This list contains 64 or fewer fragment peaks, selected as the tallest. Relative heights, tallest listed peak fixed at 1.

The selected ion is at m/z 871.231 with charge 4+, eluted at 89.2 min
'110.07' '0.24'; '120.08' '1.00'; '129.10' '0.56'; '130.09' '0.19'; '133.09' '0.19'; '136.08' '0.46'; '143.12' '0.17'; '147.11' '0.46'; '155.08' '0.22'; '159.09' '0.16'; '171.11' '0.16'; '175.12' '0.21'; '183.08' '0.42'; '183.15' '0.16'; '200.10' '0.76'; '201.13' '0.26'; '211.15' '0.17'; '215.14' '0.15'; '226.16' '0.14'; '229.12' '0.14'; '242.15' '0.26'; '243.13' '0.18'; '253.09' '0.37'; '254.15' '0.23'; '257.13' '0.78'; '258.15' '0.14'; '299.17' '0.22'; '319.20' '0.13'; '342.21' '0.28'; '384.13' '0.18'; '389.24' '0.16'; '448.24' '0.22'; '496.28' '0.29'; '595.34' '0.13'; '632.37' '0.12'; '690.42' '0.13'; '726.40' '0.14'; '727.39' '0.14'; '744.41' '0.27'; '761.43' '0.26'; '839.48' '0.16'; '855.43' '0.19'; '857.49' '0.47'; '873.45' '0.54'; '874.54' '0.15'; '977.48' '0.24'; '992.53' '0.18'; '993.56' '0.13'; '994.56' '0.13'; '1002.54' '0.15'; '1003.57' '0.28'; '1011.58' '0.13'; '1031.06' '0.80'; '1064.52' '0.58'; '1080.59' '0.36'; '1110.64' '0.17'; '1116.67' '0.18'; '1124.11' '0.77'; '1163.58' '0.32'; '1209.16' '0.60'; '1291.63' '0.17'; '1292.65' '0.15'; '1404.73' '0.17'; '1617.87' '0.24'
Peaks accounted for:
- 120.08: immonium F
- 1064.52: y10
- 129.10: y1-H2O
- 857.49: b9
- 147.11: y1
- 1163.58: y11
- 496.28: internal PGVLE
- 744.41: b8
- 201.13: y2-NH3
- 242.15: b2
- 977.48: y9
- 254.15: internal PGV
- 299.17: b3
- 448.24: y4
- 130.09: y1-NH3
- 1291.63: y12
- 1404.73: y13
- 1110.64: b12
- 839.48: b9-H2O
- 726.40: b8-H2O
- 727.39: b8-NH3
- 319.20: y3
- 994.56: b11-H2O 13C
- 1011.58: b11
- 993.56: b11-H2O
- 595.34: internal PGVLEV
- 632.37: y6
Top candidate: IQGIGAGFIPGVLEVGLIDEVIQVSSEEAIETAK
Match confidence: 90%
Modified residues: none | Theoretical neutral mass: 3480.8603 Da | Share of listed intensity explained: 40% | Cleavages seen: 15 of 33 | Observed mass: 3480.895 Da

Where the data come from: Enzyme used for proteolysis: trypsin. Precursors were fragmented using HCD.